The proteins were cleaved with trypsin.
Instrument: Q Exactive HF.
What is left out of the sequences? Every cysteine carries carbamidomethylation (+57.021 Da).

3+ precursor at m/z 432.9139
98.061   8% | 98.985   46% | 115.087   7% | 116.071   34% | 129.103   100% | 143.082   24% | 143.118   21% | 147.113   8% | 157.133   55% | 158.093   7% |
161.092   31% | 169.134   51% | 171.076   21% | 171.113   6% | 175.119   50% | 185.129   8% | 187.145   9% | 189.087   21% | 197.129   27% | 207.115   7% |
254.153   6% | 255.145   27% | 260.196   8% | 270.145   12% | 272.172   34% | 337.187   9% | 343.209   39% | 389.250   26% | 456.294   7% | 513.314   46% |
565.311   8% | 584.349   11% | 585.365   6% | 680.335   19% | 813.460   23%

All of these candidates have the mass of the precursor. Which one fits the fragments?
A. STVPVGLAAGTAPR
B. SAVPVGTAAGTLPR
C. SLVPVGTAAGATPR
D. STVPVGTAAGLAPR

D, peptide STVPVGTAAGLAPR.

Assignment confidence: high
Peak assignments: 175.12 y1; 272.17 y2; 343.21 y3; 456.29 y4; 513.31 y5; 584.35 y6; 813.46 y9; 189.09 b2; 158.09 y1-NH3; 255.15 y2-NH3; 171.08 b2-H2O; 270.15 b3-H2O; 161.09 a2